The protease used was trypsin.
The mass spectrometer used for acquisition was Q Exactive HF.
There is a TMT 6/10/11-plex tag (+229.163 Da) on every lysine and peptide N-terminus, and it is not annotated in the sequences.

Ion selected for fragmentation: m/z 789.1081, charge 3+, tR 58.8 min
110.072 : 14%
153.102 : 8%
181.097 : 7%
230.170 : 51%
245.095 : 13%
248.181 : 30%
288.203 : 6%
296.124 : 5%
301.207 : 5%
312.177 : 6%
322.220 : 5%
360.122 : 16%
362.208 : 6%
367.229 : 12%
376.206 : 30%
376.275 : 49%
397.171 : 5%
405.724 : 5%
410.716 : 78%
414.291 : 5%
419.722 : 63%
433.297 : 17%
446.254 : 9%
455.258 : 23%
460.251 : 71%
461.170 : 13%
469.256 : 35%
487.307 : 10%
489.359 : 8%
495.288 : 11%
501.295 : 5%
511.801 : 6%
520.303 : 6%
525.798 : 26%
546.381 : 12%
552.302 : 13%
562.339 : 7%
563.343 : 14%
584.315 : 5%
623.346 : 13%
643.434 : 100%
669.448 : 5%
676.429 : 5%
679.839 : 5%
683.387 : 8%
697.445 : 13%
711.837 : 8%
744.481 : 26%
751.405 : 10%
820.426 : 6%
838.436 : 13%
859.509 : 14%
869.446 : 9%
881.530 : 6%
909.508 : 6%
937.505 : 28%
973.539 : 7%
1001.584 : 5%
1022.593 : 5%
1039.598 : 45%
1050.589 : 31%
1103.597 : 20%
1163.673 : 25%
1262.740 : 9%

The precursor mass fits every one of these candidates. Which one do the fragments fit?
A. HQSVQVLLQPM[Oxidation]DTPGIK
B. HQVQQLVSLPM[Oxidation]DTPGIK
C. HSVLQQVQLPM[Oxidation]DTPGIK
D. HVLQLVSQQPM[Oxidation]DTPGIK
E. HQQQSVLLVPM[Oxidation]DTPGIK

HQQQSVLLVPM[Oxidation]DTPGIK, candidate E.

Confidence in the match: 0.99
Peak identities: 376.275 -> y1 +K, 489.359 -> y2 +I, 546.381 -> y3 +G, 643.434 -> y4 +P, 322.220 -> y4(2+), 744.481 -> y5 +T, 859.509 -> y6 +D, 1103.597 -> y8 +PM[Oxidation], 552.302 -> y8(2+), 367.229 -> b1 +H, 495.288 -> b2 +Q, 623.346 -> b3 +Q, 312.177 -> b3(2+), 751.405 -> b4 +Q, 376.206 -> b4(2+), 838.436 -> b5 +S, 419.722 -> b5(2+), 937.505 -> b6 +V, 469.256 -> b6(2+), 1050.589 -> b7 +L, 525.798 -> b7(2+), 1163.673 -> b8 +L, 1262.740 -> b9 +V, 1039.598 -> y8-64, 520.303 -> y8-64(2+), 820.426 -> b5-18, 410.716 -> b5-18(2+), 460.251 -> b6-18(2+), 909.508 -> a6, 1022.593 -> a7, 245.095 -> internal PM[Oxidation], 360.122 -> internal PM[Oxidation]D, 461.170 -> internal PM[Oxidation]DT, 110.072 -> imm. H, 230.170 -> tag ion